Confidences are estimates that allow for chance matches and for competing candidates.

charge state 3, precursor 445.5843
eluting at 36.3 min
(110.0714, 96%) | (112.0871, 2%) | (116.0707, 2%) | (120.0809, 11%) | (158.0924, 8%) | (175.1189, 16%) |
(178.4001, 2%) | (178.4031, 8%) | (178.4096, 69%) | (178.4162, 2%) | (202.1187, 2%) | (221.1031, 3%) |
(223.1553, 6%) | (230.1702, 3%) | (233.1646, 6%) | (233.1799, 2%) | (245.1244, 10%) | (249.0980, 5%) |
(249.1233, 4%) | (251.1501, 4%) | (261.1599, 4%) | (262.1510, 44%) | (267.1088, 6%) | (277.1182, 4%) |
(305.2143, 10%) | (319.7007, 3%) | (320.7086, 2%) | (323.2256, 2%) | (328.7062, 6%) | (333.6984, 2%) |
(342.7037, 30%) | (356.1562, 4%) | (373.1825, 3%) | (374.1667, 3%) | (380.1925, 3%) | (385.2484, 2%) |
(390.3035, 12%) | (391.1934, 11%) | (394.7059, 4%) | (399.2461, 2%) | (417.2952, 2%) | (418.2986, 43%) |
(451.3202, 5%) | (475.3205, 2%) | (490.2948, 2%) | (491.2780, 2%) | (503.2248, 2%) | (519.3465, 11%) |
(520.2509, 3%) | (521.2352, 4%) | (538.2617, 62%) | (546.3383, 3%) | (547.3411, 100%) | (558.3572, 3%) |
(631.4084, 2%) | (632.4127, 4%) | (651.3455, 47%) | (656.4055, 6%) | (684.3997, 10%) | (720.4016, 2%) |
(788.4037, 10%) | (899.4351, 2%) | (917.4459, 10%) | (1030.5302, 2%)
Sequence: [TMTpro]-LEHLFESR
Reliability: near certain, 99%
Mods: a TMTpro tag on the N-terminus; Chemical formula: C54[13C]7H96N14[15N]2O17; Theoretical neutral mass: 1333.7315 Da; Mass error: -0.3 ppm; Share of listed intensity explained: 81%; Bonds covered: 7 of 7; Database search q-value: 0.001; Protein match: FH1/FH2 domain-containing protein 1 (FHOD1, Q9Y613); Position in protein: 667-674; Protein's organism: Homo sapiens; Residues the ladder does not order: none
Annotation:
(110.0714, 96%) <imm(H)> | (112.0871, 2%) <imm(R-17)> | (116.0707, 2%) <unassigned> | (120.0809, 11%) <imm(F)> | (158.0924, 8%) <y1-17> | (175.1189, 16%) <y1> |
(178.4001, 2%) <unassigned> | (178.4031, 8%) <unassigned> | (178.4096, 69%) <unassigned> | (178.4162, 2%) <unassigned> | (202.1187, 2%) <unassigned> | (221.1031, 3%) <unassigned> |
(223.1553, 6%) <int HL-28> | (230.1702, 3%) <unassigned> | (233.1646, 6%) <int LF-28> | (233.1799, 2%) <unassigned> | (245.1244, 10%) <y2-17> | (249.0980, 5%) <int EH-18> |
(249.1233, 4%) <int FE-28> | (251.1501, 4%) <int HL> | (261.1599, 4%) <int LF> | (262.1510, 44%) <y2> | (267.1088, 6%) <int EH> | (277.1182, 4%) <int FE> |
(305.2143, 10%) <tag ion> | (319.7007, 3%) <unassigned> | (320.7086, 2%) <unassigned> | (323.2256, 2%) <unassigned> | (328.7062, 6%) <unassigned> | (333.6984, 2%) <b3-18(2+)> |
(342.7037, 30%) <b3(2+)> | (356.1562, 4%) <unassigned> | (373.1825, 3%) <y3-18> | (374.1667, 3%) <y3-17> | (380.1925, 3%) <int EHL> | (385.2484, 2%) <unassigned> |
(390.3035, 12%) <a1> | (391.1934, 11%) <y3> | (394.7059, 4%) <y6(2+)> | (399.2461, 2%) <b4(2+)> | (417.2952, 2%) <unassigned> | (418.2986, 43%) <b1> |
(451.3202, 5%) <unassigned> | (475.3205, 2%) <unassigned> | (490.2948, 2%) <unassigned> | (491.2780, 2%) <unassigned> | (503.2248, 2%) <unassigned> | (519.3465, 11%) <a2> |
(520.2509, 3%) <y4-18> | (521.2352, 4%) <y4-17> | (538.2617, 62%) <y4> | (546.3383, 3%) <unassigned> | (547.3411, 100%) <b2> | (558.3572, 3%) <unassigned> |
(631.4084, 2%) <unassigned> | (632.4127, 4%) <unassigned> | (651.3455, 47%) <y5> | (656.4055, 6%) <a3> | (684.3997, 10%) <b3> | (720.4016, 2%) <unassigned> |
(788.4037, 10%) <y6> | (899.4351, 2%) <y7-18> | (917.4459, 10%) <y7> | (1030.5302, 2%) <unassigned>

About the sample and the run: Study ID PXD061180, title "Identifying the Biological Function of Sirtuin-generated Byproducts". Sample source (organism): Homo sapiens. Experimental condition: strain: HCT116; material: cell lysate; extract: soluble fraction after 48-58 °C heat gradient; multiplexed treatments: water control, O-acetyl-ADP-ribose, ADP-ribose, nicotinamide, NAD, AMP (1 mM each). Protease used: trypsin. Fragmentation: HCD; instrument: Orbitrap Fusion Lumos.